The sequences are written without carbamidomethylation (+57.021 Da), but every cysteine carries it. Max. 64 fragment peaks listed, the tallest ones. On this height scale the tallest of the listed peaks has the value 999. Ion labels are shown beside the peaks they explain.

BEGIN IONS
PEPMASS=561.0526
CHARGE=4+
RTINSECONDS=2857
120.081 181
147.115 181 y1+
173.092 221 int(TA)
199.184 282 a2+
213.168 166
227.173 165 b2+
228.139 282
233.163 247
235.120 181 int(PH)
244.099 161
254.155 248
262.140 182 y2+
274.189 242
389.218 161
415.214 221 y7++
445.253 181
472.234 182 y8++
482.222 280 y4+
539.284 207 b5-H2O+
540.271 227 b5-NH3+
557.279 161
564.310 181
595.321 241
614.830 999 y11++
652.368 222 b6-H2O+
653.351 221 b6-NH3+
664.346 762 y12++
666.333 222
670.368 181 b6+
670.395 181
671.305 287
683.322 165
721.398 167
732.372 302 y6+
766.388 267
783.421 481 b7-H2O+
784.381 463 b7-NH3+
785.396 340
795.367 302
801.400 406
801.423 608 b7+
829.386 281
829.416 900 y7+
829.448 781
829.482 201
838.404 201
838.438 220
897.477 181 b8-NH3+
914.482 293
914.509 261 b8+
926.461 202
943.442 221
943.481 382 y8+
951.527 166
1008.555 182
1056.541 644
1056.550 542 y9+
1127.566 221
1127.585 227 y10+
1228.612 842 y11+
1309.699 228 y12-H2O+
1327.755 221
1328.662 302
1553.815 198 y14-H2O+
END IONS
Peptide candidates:
- LLNESLMLVTALNPHIGYDK [99%]
Modified residues: none; Elemental formula: C101H165N25O30S; Theoretical neutral mass: 2240.1875 Da; Precursor mass error: -2.8 ppm; Explained intensity: 54%; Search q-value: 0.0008; Measured neutral mass: 2240.181 Da

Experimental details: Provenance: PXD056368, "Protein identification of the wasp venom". Descriptive proteome analysis of the venom of the wasp Vespa mandarinia, alongside peptidome and metabolome analyses, to catalogue venom proteins, toxic peptides and bioactive metabolites. This dataset has a single proteomics run and no comparison groups. Venom sacs from female wasps homogenised in ammonium bicarbonate, acetone-precipitated, reduced and alkylated, separated by SDS-PAGE, in-gel trypsin digestion; nanoLC (Eksigent ultra2D) on a TripleTOF 5600 with Nanospray III source. The sample: organism: Vespa mandarinia; material: venom sac (female wasp); extract: acetone-precipitated protein, SDS-PAGE in-gel tryptic digest. Cleavage enzyme: trypsin. Mass spectrometer used: TripleTOF 5600+.